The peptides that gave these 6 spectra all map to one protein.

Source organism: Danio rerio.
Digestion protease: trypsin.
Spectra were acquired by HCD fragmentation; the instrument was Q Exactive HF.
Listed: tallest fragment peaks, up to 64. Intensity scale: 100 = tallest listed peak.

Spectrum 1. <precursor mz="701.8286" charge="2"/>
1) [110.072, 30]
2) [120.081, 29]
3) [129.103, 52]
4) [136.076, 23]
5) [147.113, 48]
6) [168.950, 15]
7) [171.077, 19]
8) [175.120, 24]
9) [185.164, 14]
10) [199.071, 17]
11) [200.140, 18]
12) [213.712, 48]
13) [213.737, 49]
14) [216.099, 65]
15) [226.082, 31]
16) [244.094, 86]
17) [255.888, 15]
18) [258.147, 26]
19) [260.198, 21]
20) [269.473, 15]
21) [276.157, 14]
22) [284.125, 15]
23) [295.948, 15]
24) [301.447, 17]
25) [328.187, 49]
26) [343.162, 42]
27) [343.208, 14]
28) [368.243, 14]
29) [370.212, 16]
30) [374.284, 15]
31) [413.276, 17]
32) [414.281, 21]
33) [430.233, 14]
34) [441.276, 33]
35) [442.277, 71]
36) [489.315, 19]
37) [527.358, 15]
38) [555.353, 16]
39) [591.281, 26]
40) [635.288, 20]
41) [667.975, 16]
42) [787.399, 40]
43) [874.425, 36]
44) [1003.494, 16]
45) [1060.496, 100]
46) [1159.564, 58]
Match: NEVGESPVWEEK
Probability: 99%
Other possibilities: nothing close
Fragment annotation: [(129.10, "y1-H2O+"), (147.11, "y1+"), (216.10, "a2+"), (226.08, "b2-H2O+"), (244.09, "b2+"), (258.15, "y2-H2O+"), (276.16, "y2+"), (343.16, "b3+"), (591.28, "y4+"), (787.40, "y6+"), (874.43, "y7+"), (1060.50, "y9+"), (1159.56, "y10+")]

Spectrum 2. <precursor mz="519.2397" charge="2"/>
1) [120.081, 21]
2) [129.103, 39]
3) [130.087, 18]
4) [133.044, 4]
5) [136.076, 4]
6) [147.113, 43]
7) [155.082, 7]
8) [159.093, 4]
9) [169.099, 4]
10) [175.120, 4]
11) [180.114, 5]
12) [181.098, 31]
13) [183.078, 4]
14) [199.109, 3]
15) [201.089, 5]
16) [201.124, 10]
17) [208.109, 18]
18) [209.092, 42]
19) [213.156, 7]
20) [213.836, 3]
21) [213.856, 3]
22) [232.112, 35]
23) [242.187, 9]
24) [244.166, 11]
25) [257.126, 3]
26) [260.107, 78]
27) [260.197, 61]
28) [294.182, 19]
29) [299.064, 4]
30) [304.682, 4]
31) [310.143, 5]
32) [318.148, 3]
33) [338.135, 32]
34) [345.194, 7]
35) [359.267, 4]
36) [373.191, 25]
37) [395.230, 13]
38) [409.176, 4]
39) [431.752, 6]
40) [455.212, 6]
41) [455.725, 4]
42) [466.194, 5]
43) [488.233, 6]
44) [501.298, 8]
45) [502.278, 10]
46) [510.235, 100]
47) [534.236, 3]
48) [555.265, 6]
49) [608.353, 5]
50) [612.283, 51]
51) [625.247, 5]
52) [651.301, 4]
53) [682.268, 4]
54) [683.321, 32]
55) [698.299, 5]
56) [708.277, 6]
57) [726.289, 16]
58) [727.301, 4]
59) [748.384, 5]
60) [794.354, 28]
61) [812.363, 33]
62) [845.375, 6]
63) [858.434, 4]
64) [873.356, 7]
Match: QPEAGC[Carbamidomethyl]TFK
Probability: 99%
Other possibilities: nothing close
Fragment annotation: [(120.08, "Imm-F"), (129.10, "y1-H2O+"), (130.09, "y1-NH3+"), (133.04, "Imm-C(cam)"), (147.11, "y1+"), (183.08, "int EA-H2O"), (201.09, "int EA"), (208.11, "b2-H2O+"), (209.09, "b2-NH3+"), (294.18, "y2+"), (338.14, "b3-NH3+"), (395.23, "y3+"), (409.18, "b4-NH3+"), (455.21, "y8++"), (466.19, "b5-NH3+"), (510.24, "p-H2O++"), (555.27, "y4+"), (612.28, "y5+"), (625.25, "b6-H2O+"), (683.32, "y6+"), (726.29, "b7-H2O+"), (794.35, "y7-H2O+"), (812.36, "y7+"), (873.36, "b8-H2O+")]

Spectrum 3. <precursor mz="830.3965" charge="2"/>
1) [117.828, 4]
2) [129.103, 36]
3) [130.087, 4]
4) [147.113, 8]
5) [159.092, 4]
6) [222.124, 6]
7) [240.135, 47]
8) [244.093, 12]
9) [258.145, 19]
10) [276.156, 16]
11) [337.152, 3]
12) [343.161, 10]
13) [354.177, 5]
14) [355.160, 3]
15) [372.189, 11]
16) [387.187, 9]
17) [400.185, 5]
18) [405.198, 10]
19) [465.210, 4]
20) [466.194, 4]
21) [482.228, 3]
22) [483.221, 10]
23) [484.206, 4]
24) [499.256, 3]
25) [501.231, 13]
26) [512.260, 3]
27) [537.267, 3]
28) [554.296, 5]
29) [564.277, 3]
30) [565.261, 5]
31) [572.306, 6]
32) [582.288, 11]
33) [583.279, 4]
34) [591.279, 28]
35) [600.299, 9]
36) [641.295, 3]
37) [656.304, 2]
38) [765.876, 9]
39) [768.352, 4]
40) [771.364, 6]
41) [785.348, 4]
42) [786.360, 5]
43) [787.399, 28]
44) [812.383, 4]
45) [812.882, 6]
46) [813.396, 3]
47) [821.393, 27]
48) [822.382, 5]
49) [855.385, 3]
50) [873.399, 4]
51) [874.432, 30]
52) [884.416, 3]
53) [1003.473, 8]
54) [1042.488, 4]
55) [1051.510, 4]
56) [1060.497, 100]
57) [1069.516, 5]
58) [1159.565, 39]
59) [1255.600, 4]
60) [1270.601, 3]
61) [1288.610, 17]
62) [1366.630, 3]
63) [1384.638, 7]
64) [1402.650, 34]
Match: EKNEVGESPVWEEK
Probability: 99%
Other possibilities: nothing close
Fragment annotation: [(129.10, "y1-H2O+"), (130.09, "y1-NH3+"), (147.11, "y1+"), (159.09, "Imm-W"), (240.14, "b2-H2O+"), (244.09, "int NE"), (258.15, "b2+"), (276.16, "y2+"), (343.16, "int NEV"), (354.18, "b3-H2O+"), (355.16, "b3-NH3+"), (372.19, "b3+"), (387.19, "y3-H2O+"), (400.19, "int NEVG"), (405.20, "y3+"), (483.22, "b4-H2O+"), (484.21, "b4-NH3+"), (501.23, "b4+"), (572.31, "a5+"), (582.29, "b5-H2O+"), (591.28, "y4+"), (600.30, "b5+"), (641.30, "int PVWEE"), (765.88, "y13++"), (768.35, "b7-H2O+"), (786.36, "b7+"), (787.40, "y6+"), (821.39, "p-H2O++"), (855.39, "b8-H2O+"), (873.40, "b8+"), (874.43, "y7+"), (1003.47, "y8+"), (1042.49, "y9-H2O+"), (1051.51, "b10-H2O+"), (1060.50, "y9+"), (1069.52, "b10+"), (1159.57, "y10+"), (1255.60, "b11+"), (1270.60, "y11-H2O+"), (1288.61, "y11+"), (1366.63, "b12-H2O+"), (1384.64, "b12+"), (1402.65, "y12+")]

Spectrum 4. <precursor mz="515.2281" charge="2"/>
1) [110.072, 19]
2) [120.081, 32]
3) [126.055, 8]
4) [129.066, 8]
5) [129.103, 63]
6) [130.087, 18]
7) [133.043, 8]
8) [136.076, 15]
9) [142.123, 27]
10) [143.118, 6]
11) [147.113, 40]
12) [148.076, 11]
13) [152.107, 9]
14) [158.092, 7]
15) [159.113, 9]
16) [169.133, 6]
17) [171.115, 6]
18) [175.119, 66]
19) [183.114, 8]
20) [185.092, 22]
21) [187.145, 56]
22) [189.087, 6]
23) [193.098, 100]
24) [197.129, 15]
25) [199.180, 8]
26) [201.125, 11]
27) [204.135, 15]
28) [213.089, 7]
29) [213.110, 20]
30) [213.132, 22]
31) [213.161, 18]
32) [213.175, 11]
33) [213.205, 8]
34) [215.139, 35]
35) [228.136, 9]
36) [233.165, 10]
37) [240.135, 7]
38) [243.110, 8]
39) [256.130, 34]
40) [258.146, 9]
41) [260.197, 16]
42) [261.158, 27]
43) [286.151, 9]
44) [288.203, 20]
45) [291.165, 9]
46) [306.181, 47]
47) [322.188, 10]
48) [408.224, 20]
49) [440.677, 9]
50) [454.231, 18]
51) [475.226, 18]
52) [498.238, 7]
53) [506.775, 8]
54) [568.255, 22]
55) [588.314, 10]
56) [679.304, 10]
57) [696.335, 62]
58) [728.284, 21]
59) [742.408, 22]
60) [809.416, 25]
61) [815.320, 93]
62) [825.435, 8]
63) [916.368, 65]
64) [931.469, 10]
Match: ITSC[Carbamidomethyl]C[Carbamidomethyl]FGGK
Probability: 99%
Other possibilities: nothing close
Fragment annotation: [(120.08, "Imm-F"), (129.10, "y1-H2O+"), (130.09, "y1-NH3+"), (133.04, "Imm-C(cam)"), (147.11, "y1+"), (187.15, "a2+"), (197.13, "b2-H2O+"), (204.14, "y2+"), (215.14, "b2+"), (261.16, "y3+"), (408.22, "y4+"), (568.26, "y5+"), (728.28, "y6+"), (815.32, "y7+"), (916.37, "y8+")]

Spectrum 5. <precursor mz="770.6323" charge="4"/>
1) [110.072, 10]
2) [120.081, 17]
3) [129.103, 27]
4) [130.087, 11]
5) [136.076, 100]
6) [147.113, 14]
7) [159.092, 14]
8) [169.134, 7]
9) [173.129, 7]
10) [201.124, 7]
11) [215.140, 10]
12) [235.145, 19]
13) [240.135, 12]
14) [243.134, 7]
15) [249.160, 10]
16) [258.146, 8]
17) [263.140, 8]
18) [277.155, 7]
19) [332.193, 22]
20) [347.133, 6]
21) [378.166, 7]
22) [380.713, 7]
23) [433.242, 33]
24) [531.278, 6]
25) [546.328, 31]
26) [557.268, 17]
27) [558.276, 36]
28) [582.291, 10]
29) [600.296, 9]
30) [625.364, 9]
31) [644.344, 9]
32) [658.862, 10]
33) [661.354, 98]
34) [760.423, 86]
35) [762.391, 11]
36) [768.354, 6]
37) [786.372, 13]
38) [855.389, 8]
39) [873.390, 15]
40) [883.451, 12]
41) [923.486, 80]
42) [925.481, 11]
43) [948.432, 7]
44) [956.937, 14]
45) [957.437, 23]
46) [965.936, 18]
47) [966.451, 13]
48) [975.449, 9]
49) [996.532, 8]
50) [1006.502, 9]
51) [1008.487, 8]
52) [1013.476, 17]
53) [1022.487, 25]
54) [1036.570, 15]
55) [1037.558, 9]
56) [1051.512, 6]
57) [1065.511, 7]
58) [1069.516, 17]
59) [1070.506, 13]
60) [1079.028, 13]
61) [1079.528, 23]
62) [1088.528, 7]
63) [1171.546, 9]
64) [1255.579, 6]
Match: EKNEVGESPVWEEKDSSLLYVDITGQK
Probability: 99%
Other possibilities: nothing close
Fragment annotation: [(129.10, "y1-H2O+"), (130.09, "y1-NH3+"), (136.08, "Imm-Y"), (147.11, "y1+"), (159.09, "Imm-W"), (173.13, "int SL-CO"), (201.12, "int SL"), (215.14, "int IT"), (235.15, "int YV-CO"), (240.14, "b2-H2O+"), (249.16, "int LY-CO"), (258.15, "b2+"), (263.14, "int YV"), (277.16, "int LY"), (332.19, "y3+"), (378.17, "int YVD"), (380.71, "y7++"), (433.24, "y4+"), (546.33, "y5+"), (582.29, "b5-H2O+"), (600.30, "b5+"), (661.35, "y6+"), (760.42, "y7+"), (768.35, "b7-H2O+"), (786.37, "b7+"), (855.39, "b8-H2O+"), (873.39, "b8+"), (923.49, "y8+"), (956.94, "b17-H2O++"), (957.44, "b17-NH3++"), (965.94, "b17++"), (1013.48, "b18-H2O++"), (1022.49, "b18++"), (1036.57, "y9+"), (1051.51, "b10-H2O+"), (1069.52, "b10+"), (1070.51, "b19-NH3++"), (1079.03, "b19++"), (1079.53, "b19++ isotope"), (1255.58, "b11+")]

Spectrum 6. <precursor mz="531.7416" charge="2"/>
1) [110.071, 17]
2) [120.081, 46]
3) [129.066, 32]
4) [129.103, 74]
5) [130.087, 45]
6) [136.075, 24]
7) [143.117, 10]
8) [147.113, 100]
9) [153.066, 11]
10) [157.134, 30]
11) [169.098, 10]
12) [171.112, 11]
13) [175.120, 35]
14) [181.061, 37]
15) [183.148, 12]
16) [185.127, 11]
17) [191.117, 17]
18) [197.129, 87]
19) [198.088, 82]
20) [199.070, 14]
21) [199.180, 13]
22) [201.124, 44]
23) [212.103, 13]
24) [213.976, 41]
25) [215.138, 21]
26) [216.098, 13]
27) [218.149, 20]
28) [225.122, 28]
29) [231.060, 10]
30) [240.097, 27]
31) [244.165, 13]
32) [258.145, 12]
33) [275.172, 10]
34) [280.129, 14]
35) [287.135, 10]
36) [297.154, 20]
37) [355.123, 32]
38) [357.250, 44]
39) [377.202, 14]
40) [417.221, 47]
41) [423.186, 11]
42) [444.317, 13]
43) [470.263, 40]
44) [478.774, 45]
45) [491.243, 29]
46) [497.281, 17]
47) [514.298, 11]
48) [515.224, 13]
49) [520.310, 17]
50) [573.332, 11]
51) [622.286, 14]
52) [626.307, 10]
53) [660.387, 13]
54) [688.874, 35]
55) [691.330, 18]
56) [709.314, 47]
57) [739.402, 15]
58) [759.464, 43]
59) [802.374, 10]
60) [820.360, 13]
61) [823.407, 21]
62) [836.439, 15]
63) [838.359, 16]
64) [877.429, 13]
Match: [Gln->pyro-Glu]-QIESMNTEK
Probability: 99%
Other possibilities: nothing close
Fragment annotation: [(129.10, "y1-H2O+"), (130.09, "y1-NH3+"), (147.11, "y1+"), (197.13, "a2+"), (225.12, "b2+"), (258.15, "y2-H2O+"), (377.20, "y3+"), (423.19, "b4-H2O+"), (491.24, "y4+"), (622.29, "y5+"), (709.31, "y6+"), (820.36, "y7-H2O+"), (838.36, "y7+")]

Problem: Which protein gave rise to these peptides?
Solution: Regucalcin (rgn, Q6TLF6).

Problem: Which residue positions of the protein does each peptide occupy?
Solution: EKNEVGESPVWEEK (12-25), EKNEVGESPVWEEKDSSLLYVDITGQK (12-38), NEVGESPVWEEK (14-25), QIESMNTEK (48-56), ITSCCFGGK (241-249), QPEAGCTFK (271-279).

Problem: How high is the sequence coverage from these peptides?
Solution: 54 of its 295 residues (18%).